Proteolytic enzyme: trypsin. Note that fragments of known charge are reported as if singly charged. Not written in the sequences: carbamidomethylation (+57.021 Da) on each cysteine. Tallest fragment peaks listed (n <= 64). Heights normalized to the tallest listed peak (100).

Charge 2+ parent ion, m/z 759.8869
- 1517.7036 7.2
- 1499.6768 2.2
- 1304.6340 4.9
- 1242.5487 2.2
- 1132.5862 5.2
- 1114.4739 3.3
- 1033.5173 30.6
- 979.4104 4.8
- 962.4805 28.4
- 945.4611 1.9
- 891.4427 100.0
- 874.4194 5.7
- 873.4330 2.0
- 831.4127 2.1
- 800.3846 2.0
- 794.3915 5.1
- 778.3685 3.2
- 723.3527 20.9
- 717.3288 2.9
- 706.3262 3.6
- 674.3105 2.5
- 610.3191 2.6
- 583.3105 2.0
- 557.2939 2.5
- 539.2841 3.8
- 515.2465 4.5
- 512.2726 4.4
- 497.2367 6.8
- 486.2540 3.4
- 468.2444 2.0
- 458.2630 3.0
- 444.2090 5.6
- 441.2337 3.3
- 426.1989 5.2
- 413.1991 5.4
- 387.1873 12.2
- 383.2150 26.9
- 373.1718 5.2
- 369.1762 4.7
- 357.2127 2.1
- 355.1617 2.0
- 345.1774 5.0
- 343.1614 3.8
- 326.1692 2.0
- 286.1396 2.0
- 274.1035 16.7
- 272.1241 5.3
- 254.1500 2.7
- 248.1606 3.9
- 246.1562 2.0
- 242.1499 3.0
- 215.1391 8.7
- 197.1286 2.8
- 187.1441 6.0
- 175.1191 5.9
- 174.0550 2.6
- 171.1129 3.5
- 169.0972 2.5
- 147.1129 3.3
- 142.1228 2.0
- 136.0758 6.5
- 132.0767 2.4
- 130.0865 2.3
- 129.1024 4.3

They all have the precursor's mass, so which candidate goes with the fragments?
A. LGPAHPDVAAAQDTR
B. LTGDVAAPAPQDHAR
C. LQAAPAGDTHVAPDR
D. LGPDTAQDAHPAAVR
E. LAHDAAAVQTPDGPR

B fits best.

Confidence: 0.99
Assigned peaks: 175.1191 is y1 | 246.1562 is y2 | 383.2150 is y3 | 723.3527 is y6 | 794.3915 is y7 | 891.4427 is y8 | 962.4805 is y9 | 1033.5173 is y10 | 1132.5862 is y11 | 1304.6340 is y13 | 215.1391 is b2 | 387.1873 is b4 | 486.2540 is b5 | 557.2939 is b6 | 706.3262 is y6-NH3 | 873.4330 is y8-H2O | 874.4194 is y8-NH3 | 945.4611 is y9-NH3 | 197.1286 is b2-H2O | 254.1500 is b3-H2O | 369.1762 is b4-H2O | 468.2444 is b5-H2O | 539.2841 is b6-H2O | 610.3191 is b7-H2O | 187.1441 is a2 | 458.2630 is a5 | 169.0972 is internal AP | 171.1129 is internal VA | 242.1499 is internal VAA | 272.1241 is internal GDV | 274.1035 is internal TGD | 286.1396 is internal DVA | 343.1614 is internal GDVA | 373.1718 is internal TGDV